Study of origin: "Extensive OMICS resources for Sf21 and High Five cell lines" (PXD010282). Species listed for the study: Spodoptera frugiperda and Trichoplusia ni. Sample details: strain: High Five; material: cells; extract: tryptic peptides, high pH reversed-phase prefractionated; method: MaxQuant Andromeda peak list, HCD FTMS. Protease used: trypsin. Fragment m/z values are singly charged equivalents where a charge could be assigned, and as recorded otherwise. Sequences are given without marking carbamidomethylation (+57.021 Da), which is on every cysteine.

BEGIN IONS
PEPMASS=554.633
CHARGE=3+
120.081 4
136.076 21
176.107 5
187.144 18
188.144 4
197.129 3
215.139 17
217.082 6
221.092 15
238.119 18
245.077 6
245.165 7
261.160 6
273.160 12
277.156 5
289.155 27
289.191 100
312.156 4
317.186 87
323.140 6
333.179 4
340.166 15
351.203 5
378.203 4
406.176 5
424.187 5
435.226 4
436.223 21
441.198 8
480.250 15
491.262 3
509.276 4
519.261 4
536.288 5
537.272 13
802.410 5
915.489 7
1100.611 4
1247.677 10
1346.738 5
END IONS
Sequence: TDVVFGKLEEQQIR
Confidence: high
Mods: none | Chemical formula: C73H120N20O24 | Share of listed intensity explained: 8% | Backbone bonds with an ion: 6 of 13 | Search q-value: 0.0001 | Taxon: Trichoplusia ni | Stretches of unproven order: T1-D2, G6-K7, E9-R14
Identified fragments: 120.081 -> imm F; 217.082 -> b2; 802.410 -> y6; 915.489 -> y7; 1100.611 -> y9; 1247.677 -> y10; 1346.738 -> y11